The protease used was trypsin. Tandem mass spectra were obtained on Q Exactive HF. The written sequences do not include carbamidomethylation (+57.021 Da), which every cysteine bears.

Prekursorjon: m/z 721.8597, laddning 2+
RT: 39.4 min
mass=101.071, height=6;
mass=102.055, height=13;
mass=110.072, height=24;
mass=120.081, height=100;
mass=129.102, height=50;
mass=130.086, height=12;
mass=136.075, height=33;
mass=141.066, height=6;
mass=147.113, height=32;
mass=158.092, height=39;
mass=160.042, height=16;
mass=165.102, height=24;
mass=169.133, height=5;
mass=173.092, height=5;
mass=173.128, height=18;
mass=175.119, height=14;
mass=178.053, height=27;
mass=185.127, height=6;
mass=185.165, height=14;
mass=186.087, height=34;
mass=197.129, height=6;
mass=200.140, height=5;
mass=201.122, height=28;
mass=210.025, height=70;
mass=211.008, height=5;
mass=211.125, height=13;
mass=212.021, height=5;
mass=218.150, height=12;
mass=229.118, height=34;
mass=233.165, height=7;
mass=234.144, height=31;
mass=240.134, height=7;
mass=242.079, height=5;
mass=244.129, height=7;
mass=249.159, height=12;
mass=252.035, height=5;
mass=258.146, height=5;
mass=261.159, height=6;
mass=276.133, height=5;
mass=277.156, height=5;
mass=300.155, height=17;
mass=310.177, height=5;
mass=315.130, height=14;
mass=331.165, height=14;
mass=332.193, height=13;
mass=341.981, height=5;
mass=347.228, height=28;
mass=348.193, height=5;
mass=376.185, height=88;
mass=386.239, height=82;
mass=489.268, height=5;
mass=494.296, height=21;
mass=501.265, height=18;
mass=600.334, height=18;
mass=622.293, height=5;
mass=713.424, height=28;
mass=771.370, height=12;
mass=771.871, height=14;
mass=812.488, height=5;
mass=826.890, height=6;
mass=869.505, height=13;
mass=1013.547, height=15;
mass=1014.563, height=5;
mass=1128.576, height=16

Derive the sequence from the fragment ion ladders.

With m/z 721.8597 and charge 2+, the precursor has a neutral mass of 1441.705 Da.

y-ion ladder, read starting at the C-terminus, from H2O plus a proton (19.018):
y1 147.113: +128.095 = K
y2 218.150: +71.037 = A
y4 386.239: +168.089 = a gap, perhaps A + P
y5 501.265: +115.026 = D
y6 600.334: +99.069 = V
y7 713.424: +113.090 = L/I
y8 812.488: +99.064 = V
y9 869.505: +57.017 = G
y11 1013.547: +144.042 = a gap, perhaps G + S
y12 1128.576: +115.029 = D
From the final y ion to the whole peptide (MH+): 314.14 = a gap, perhaps Q + W

b ions read from the N-terminal end; the starting point is a proton (1.007):
b2 186.087: +185.080 = a gap, perhaps A + N, or G + Q
b3 315.130: +129.043 = E

The steps fix [185.080]ED[144.042]GVLVD[168.089]AK, where a mass stands for residues that they leave open. Any L could be I.

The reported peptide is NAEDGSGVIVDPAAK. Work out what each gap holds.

NA weighs 185.080, for the gap of 185.080.
GS weighs 144.053, for the gap of 144.042.
PA weighs 168.090, for the gap of 168.089.
The whole peptide comes to 1441.705 Da, against 1441.705 measured.

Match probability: 99%
Fragment annotation:
102.055 imm E
129.102 y1-H2O
130.086 y1-NH3
147.113 y1
158.092 a2
186.087 b2
200.140 y2-H2O
201.122 y2-NH3
218.150 y2
240.134 int(PAA)
244.129 int(SGV)
315.130 b3
386.239 y4
501.265 y5
600.334 y6
713.424 y7
812.488 y8
869.505 y9
1013.547 y11
1128.576 y12